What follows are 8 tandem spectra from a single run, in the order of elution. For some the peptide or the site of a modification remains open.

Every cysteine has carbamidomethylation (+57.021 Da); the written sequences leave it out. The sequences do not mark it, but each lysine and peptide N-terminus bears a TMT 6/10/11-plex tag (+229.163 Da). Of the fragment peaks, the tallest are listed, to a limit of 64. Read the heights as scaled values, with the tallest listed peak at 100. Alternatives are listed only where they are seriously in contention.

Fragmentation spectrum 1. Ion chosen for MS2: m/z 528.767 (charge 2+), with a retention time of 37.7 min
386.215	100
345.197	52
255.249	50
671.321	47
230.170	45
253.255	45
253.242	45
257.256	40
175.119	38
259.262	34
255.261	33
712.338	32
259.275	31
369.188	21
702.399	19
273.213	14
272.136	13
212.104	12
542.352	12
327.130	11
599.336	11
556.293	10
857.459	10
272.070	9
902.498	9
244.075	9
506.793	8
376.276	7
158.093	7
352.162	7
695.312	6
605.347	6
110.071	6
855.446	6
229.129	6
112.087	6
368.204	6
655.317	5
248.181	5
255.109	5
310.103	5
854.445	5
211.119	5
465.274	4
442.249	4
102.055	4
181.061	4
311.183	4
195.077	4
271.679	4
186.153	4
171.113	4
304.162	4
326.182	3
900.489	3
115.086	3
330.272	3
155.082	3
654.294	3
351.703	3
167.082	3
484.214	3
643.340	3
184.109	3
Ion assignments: 175.119 y1; 386.215 y3; 712.338 y6; 345.197 b1; 442.249 b2; 556.293 b3; 671.321 b4; 158.093 y1-NH3; 272.136 y2-NH3; 368.204 y3-H2O; 369.188 y3-NH3; 484.214 y4-NH3; 695.312 y6-NH3; 654.294 b4-NH3; 327.130 internal PND; 112.087 imm R-NH3; 230.170 whole tag
Leading candidate: DPNDPNR
Estimated probability: 45%
Next best: none found

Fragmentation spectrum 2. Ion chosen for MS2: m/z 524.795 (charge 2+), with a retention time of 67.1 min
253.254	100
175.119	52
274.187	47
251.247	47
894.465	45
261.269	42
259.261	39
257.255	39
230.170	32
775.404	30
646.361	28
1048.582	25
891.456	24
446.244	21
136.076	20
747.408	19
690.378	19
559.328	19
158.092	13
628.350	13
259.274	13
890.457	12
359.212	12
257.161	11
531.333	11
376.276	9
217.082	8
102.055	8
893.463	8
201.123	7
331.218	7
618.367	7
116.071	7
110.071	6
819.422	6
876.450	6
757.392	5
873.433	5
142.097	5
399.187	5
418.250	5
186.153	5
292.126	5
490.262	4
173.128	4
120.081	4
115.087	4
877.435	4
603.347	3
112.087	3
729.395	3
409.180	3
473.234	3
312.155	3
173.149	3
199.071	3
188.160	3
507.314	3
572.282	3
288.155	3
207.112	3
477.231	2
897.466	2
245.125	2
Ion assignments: 175.119 y1; 274.187 y2; 490.262 y4; 603.347 y5; 690.378 y6; 359.212 b1; 446.244 b2; 559.328 b3; 646.361 b4; 775.404 b5; 158.092 y1-NH3; 257.161 y2-NH3; 473.234 y4-NH3; 628.350 b4-H2O; 757.392 b5-H2O; 331.218 a1; 418.250 a2; 531.333 a3; 618.367 a4; 747.408 a5; 1048.582 precursor; 288.155 internal SLS; 102.055 imm E; 112.087 imm R-NH3; 230.170 whole tag
Leading candidate: ESLSEVR
Estimated probability: 85%
Next best: none found
Mods: only the fixed ones
Calculated monoisotopic mass: 1047.5763 Da

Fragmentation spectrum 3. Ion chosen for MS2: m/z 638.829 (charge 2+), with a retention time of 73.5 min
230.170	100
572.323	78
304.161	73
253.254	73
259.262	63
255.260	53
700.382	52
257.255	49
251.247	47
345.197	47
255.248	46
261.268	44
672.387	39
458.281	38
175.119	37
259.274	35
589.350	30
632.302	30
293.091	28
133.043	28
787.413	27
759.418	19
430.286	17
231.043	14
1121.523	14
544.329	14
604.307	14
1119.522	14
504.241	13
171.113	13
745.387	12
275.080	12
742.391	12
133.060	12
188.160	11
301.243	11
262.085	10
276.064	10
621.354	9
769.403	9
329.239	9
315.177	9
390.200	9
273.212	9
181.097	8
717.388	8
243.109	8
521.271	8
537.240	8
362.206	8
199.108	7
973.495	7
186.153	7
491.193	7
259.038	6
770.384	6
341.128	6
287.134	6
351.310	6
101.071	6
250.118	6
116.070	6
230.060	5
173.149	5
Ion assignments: 175.119 y1; 304.161 y2; 390.200 b1; 504.241 b2; 632.302 b3; 745.387 b4; 973.495 b6; 287.134 y2-NH3; 362.206 a1; 604.307 a3; 717.388 a4; 101.071 imm Q; 133.043 imm C(cam); 230.170 whole tag
Leading candidate: CNQLIDER
Estimated probability: 80%
Next best: none found

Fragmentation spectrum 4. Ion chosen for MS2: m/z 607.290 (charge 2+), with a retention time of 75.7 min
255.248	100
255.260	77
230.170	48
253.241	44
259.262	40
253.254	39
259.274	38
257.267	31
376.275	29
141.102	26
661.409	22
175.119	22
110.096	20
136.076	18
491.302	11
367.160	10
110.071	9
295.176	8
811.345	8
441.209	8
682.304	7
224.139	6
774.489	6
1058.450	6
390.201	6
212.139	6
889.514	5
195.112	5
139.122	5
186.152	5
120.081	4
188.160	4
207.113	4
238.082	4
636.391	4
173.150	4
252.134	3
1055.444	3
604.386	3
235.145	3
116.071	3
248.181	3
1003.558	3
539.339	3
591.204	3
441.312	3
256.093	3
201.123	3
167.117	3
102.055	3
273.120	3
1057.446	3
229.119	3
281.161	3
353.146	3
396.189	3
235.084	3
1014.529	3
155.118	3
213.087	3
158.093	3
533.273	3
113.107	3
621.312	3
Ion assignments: 175.119 y1; 390.201 b1; 682.304 b3; 811.345 b4; 158.093 y1-NH3; 273.120 y2-NH3; 102.055 imm E; 136.076 imm Y; 230.170 whole tag
Leading candidate: CYEELDR
Estimated probability: 35%
Next best: none found

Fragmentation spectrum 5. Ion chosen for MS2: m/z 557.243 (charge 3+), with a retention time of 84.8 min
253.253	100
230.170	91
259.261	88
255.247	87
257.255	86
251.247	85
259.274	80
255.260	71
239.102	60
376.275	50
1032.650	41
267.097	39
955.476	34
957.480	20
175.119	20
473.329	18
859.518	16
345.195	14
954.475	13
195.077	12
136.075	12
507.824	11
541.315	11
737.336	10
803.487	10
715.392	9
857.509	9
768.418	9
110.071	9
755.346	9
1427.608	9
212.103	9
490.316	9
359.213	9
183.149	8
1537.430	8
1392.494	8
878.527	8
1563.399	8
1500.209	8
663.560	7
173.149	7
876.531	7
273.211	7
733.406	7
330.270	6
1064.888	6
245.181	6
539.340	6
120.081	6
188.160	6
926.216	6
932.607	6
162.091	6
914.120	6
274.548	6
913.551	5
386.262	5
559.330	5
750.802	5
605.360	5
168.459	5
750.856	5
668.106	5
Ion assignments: nothing assigned
Leading candidate: not identified

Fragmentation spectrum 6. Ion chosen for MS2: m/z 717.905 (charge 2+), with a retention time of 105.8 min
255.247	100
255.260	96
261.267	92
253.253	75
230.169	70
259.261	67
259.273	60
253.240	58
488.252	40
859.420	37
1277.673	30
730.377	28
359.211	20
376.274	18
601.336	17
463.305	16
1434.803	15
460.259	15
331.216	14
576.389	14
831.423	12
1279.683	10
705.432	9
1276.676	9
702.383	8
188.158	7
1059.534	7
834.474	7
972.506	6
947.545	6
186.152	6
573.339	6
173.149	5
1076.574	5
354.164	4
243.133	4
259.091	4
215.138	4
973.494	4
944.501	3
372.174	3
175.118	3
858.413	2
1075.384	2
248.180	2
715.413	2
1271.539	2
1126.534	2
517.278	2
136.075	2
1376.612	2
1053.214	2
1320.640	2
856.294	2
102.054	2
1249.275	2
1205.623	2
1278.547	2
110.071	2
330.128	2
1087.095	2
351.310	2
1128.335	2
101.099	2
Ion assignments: 376.274 y1; 463.305 y2; 576.389 y3; 705.432 y4; 834.474 y5; 359.211 b1; 488.252 b2; 601.336 b3; 730.377 b4; 859.420 b5; 972.506 b6; 1059.534 b7; 331.216 a1; 460.259 a2; 573.339 a3; 702.383 a4; 831.423 a5; 1434.803 precursor; 354.164 internal EIE-H2O; 372.174 internal EIE; 102.054 imm E; 230.169 whole tag
Leading candidate: EEIEELSK
Estimated probability: 30%
Next best: EELEEISK (30%); EELEELSK (30%)
The I/L forms fit the peaks equally well.

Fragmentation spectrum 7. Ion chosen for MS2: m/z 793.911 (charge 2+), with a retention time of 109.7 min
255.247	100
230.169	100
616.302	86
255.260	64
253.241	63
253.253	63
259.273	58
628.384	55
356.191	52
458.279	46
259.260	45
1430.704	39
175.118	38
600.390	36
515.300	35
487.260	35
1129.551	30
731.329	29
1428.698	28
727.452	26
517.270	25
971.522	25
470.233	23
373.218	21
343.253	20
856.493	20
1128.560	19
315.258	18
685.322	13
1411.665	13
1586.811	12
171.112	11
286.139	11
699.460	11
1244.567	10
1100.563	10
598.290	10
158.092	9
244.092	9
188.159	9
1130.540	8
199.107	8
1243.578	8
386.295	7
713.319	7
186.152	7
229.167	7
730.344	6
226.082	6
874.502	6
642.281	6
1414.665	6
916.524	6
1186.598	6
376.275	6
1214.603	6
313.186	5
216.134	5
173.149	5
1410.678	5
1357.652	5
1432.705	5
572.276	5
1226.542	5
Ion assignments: nothing assigned
Leading candidate: unknown

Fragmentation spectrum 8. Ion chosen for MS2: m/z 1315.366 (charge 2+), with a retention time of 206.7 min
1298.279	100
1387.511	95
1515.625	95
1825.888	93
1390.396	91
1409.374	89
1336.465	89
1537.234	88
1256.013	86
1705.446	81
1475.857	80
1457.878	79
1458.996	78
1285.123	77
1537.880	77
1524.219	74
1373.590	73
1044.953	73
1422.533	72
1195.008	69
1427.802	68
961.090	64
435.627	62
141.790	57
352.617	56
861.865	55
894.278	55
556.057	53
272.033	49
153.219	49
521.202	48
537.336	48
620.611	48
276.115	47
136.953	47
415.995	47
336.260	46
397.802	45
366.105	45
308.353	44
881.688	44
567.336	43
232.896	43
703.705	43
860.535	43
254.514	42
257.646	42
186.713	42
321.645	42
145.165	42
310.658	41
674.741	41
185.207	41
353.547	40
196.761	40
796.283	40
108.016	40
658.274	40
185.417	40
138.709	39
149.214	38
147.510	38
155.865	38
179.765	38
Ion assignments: nothing assigned
Leading candidate: not identified

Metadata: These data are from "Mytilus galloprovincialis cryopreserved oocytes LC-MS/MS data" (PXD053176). Species of origin: Mytilus galloprovincialis. Sample conditions: material: oocytes; multiplexed conditions: seawater control, DMSO 1.5 M, ethylene glycol 1.5 M, each cryoprotectant with flash freezing or monitored slow freezing; fraction: 1. Digestion of the proteins employed trypsin. Run on LTQ Orbitrap Elite.